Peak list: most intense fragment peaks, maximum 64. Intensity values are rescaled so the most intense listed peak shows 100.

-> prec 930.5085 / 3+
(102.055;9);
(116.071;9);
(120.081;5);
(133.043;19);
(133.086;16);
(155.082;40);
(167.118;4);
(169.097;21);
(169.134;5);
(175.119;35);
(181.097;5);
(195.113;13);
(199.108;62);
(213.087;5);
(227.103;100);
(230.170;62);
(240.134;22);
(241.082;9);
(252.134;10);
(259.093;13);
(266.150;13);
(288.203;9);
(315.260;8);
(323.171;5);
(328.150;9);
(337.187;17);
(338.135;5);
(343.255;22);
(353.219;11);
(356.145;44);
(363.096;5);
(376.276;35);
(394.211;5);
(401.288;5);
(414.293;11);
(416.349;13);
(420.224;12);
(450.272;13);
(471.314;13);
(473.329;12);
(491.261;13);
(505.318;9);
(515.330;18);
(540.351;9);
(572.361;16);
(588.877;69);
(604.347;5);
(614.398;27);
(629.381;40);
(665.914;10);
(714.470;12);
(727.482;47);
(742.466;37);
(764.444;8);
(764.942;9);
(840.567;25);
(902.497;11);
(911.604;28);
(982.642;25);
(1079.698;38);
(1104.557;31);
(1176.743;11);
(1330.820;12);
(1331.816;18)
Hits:
  (+229.16)-LAGTGLC(+57.02)SDPEEPGPPAAIIVNLLR	99%
Mods: a TMT 6/10/11-plex tag on the N-terminus and carbamidomethylation on C7
Molecular formula: C120[13C]4H206N31[15N]O38S
Precursor mass error: +1.5 ppm
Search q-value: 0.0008
Source protein: NLR family member X1 (Nlrx1, Q3TL44)
Species: Mus musculus
Peak annotations:
102.055 → imm E
133.043 → imm C(cam)
155.082 → internal-PG
167.118 → internal-PP-28
169.097 → internal-PA
175.119 → y1
195.113 → internal-PP
199.108 → internal-PE-28
213.087 → internal-DP
227.103 → internal-PE
230.170 → tag ion
240.134 → internal-PAA
241.082 → internal-EE-18
252.134 → internal-PGP
259.093 → internal-EE
266.150 → internal-PPA
288.203 → y2
315.260 → a1
323.171 → internal-GPPA
337.187 → internal-PPAA
338.135 → internal-PEE-18
343.255 → b1
353.219 → internal-PAAI
356.145 → internal-PEE
363.096 → internal-C(+57.02)SD
401.288 → y3
414.293 → b2
420.224 → internal-PGPPA
450.272 → internal-PPAAI
471.314 → b3
491.261 → internal-PGPPAA
515.330 → y4
540.351 → y10(2+)
572.361 → b4
588.877 → y11(2+)
614.398 → y5
629.381 → b5
665.914 → y13(2+)
714.470 → a6
727.482 → y6
742.466 → b6
840.567 → y7
902.497 → b7
911.604 → y8
982.642 → y9
1079.698 → y10
1104.557 → b9
1176.743 → y11
1330.820 → y13
1331.816 → y13 13C

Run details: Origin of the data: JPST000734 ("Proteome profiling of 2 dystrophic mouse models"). The sample was sourced from Mus musculus. Recorded for this sample: strain: C57BL/6 background; material: tibialis anterior muscle; health: mixed: healthy and Duchenne muscular dystrophy models; multiplexed genotypes: wild type, mdx, mdx52 (3 mice each); fraction: IEF fraction 28. The enzyme used for digestion was trypsin. Peptides were fragmented with HCD and the spectra were recorded on Q Exactive.